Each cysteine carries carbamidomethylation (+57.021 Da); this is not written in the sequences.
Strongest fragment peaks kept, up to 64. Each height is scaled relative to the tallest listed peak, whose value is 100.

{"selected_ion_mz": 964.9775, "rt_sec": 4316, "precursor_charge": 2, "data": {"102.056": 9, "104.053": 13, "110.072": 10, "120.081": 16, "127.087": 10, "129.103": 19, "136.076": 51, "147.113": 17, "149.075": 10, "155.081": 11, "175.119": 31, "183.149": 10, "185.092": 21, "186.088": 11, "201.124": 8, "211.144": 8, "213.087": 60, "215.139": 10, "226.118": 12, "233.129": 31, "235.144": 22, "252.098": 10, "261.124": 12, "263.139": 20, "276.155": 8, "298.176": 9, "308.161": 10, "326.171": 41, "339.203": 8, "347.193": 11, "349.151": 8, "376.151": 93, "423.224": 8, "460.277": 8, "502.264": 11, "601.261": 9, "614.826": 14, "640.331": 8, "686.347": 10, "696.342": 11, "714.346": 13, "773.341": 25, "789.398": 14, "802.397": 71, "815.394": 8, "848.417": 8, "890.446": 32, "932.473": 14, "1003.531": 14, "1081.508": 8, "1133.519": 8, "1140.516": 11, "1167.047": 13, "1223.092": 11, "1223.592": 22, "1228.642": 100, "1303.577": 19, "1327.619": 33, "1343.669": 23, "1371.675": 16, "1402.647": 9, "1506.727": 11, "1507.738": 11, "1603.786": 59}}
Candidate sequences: {"DPIPYDPQITAEELAEK": "99%"}
Calculated monoisotopic mass: 1927.9415 Da
Precursor error: -0.5 ppm
Bonds covered: 12 of 16
Source protein: DGAT1/2-independent enzyme synthesizing storage lipids (TMEM68, Q96MH6)
Location: 280-296
Taxon: Homo sapiens
Order taken from the database: D1-P2, P7-Q8, A11-E13
Peak identities: 102.056 [E immonium] | 129.103 [y1-H2O] | 136.076 [Y immonium] | 147.113 [y1] | 183.149 [int(PI-CO)] | 185.092 [a2] | 211.144 [int(PI)] | 213.087 [b2] | 215.139 [int(IT)] | 226.118 [int(PQ)] | 233.129 [int(PY-CO)] | 261.124 [int(PY)] | 276.155 [y2] | 298.176 [a3] | 308.161 [b3-H2O] | 326.171 [b3] | 339.203 [int(PQI)] | 347.193 [y3] | 376.151 [int(PYD)] | 423.224 [b4] | 460.277 [y4] | 502.264 [y9^2] | 601.261 [int(PYDPQ)] | 614.826 [y11^2] | 640.331 [int(PQITAE)] | 714.346 [int(PYDPQI)] | 789.398 [y7] | 802.397 [y14^2] | 890.446 [y8] | 1003.531 [y9] | 1228.642 [y11] | 1343.669 [y12] | 1506.727 [y13] | 1507.738 [y13 isotope] | 1603.786 [y14]

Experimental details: The biological material was derived from Homo sapiens. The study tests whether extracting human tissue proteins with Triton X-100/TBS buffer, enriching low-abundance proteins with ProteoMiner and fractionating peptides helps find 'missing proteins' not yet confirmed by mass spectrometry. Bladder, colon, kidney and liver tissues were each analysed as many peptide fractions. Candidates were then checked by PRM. Recorded for this sample: material: kidney tissue; method: LC-MS/MS, Q Exactive HF. The fragments were produced by HCD.